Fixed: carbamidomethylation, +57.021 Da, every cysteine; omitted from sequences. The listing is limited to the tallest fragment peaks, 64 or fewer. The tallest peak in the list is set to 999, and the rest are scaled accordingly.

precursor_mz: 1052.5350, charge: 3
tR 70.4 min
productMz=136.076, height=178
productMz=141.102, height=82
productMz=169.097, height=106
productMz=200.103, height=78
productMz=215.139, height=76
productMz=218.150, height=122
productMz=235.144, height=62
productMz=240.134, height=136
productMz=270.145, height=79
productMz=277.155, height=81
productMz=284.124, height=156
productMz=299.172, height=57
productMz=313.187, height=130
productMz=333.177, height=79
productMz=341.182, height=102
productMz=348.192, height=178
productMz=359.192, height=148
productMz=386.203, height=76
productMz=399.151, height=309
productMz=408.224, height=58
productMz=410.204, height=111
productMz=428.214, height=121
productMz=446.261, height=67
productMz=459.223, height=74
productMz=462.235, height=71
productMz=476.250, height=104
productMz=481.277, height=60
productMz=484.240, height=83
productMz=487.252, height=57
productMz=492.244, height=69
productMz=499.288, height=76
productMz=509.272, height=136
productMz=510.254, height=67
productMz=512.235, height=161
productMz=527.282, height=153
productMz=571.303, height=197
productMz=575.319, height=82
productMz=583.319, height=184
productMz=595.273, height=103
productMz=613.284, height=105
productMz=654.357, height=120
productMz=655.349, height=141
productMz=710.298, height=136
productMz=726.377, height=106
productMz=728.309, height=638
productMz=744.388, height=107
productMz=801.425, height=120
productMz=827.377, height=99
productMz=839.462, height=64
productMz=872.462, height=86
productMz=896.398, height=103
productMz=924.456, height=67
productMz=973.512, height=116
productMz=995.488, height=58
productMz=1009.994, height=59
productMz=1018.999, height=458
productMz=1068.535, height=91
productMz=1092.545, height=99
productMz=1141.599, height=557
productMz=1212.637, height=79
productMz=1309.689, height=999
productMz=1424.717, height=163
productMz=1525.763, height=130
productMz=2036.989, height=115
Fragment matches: {"y2 +AK": 218.15, "y3 +D": 333.18, "y4 +L": 446.26, "y5 +H": 583.32, "y6 +A": 654.36, "y7 +F": 801.43, "y8 +A": 872.46, "y9 +T": 973.51, "y11 +PA": 1141.60, "y11(2+)": 571.30, "y12 +A": 1212.64, "y13 +P": 1309.69, "y13(2+)": 655.35, "y14 +D": 1424.72, "y15 +T": 1525.76, "y20": 2036.99, "y20(2+)": 1019.00, "y21(2+) +V": 1068.54, "b4": 359.19, "b8": 744.39, "y20-H2O(2+)": 1009.99, "b3-H2O": 240.13, "b4-H2O": 341.18, "b5-H2O": 428.21, "b6-H2O": 527.28, "b8-H2O": 726.38, "b9-H2O": 839.46, "internal PA-CO": 141.10, "internal PA": 169.10, "internal QA": 200.10, "internal IT": 215.14, "internal PAT": 270.15, "internal IY": 277.16, "internal PAD": 284.12, "internal VQA": 299.17, "internal QAI": 313.19, "internal AIY": 348.19, "internal SVQA": 386.20, "internal PADD": 399.15, "internal QAIY": 476.25, "internal PAPATA": 509.27, "internal PADDL": 512.24, "internal PADDLT": 613.28, "immonium Y": 136.08}
Best match: GSITSVQAIYVPADDLTDPAPATAFAHLDAK (secure)
Mods: none
Chemical formula: C141H219N35O47
Matched intensity: 76%
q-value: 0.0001
Protein: ATP synthase subunit beta (atpD, A0A857DMA9)
Organism: Dehalobacter restrictus
Residues the ladder does not order: G1-T4, S5-A8, I9-Y10, P12-L16, P21-A22, A30-K31

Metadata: Derived from Dehalobacter restrictus. The protease used was trypsin. Acquired on Orbitrap Exploris 480 with HCD.